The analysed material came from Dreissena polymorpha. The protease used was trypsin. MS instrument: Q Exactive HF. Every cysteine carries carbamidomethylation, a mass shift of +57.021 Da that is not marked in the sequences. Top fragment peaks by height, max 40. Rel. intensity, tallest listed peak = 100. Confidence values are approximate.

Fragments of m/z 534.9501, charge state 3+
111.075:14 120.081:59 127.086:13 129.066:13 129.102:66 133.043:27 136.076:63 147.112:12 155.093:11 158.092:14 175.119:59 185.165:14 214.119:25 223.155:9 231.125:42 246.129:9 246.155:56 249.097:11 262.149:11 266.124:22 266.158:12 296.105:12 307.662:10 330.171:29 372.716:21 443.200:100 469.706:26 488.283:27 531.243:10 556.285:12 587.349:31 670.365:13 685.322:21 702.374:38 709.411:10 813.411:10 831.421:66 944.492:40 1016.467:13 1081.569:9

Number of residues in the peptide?
Residue count: 13.

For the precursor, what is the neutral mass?
Neutral mass: 1601.828 Da; formula: (m/z − 1.00728) × 3.

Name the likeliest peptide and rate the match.
KHQQHIEDVLEAR - high, 99%

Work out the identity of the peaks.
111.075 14 ?
120.081 59 ?
127.086 13 ?
129.066 13 ?
129.102 66 ?
133.043 27 ?
136.076 63 ?
147.112 12 ?
155.093 11 ?
158.092 14 y1-NH3
175.119 59 y1
185.165 14 ?
214.119 25 ?
223.155 9 ?
231.125 42 ?
246.129 9 ?
246.155 56 y2
249.097 11 ?
262.149 11 ?
266.124 22 ?
266.158 12 b2
296.105 12 ?
307.662 10 ?
330.171 29 b5++
372.716 21 ?
443.200 100 ?
469.706 26 ?
488.283 27 y4
531.243 10 HQQH internal
556.285 12 ?
587.349 31 y5
670.365 13 ?
685.322 21 ?
702.374 38 y6
709.411 10 ?
813.411 10 y7-H2O
831.421 66 y7
944.492 40 y8
1016.467 13 ?
1081.569 9 y9

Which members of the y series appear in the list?
y1, y2, y4, y5, y6, y7, y8 and y9.